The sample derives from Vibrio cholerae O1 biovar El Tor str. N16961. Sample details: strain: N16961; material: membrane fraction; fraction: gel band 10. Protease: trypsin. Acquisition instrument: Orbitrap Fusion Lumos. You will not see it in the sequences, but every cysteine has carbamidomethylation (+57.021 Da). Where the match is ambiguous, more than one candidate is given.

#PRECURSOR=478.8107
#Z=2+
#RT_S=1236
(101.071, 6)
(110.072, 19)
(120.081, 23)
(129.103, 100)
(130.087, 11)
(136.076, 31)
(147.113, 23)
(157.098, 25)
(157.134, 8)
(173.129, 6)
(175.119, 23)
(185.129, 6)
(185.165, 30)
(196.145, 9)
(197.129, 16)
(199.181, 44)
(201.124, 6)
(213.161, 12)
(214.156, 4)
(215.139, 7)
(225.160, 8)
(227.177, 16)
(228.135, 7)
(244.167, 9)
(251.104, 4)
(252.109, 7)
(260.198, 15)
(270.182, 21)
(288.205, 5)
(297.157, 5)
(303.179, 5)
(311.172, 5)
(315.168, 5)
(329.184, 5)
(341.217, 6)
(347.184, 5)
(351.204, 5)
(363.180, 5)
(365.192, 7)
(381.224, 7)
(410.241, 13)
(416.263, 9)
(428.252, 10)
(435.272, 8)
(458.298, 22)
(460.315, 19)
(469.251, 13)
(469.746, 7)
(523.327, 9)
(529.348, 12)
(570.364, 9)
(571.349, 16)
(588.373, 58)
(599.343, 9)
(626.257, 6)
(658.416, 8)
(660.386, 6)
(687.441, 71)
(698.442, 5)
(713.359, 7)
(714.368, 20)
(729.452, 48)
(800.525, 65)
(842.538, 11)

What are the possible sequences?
{"GVLVQSIIK": "confident"}

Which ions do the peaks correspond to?
129.103  a2
687.441  y6
800.525  y7
588.373  y5
185.165  int. VL-CO
157.098  b2
147.113  y1
270.182  b3
460.315  y4
571.349  y5-NH3
260.198  y2
213.161  int. VL
130.087  y1-NH3
428.252  int. LVQS
570.364  y5-H2O
228.135  int. VQ
201.124  int. SI
101.071  imm Q
341.217  int. LVQ
173.129  int. SI-CO
297.157  int. VQS-H2O
311.172  int. QSI-H2O
329.184  int. QSI
315.168  int. VQS
Looks chimeric with: ILASLPTIK, charge 2, m/z 478.31; its peaks: b2 227.177, y4 458.298, y6 658.416, y7 729.452, y8 842.538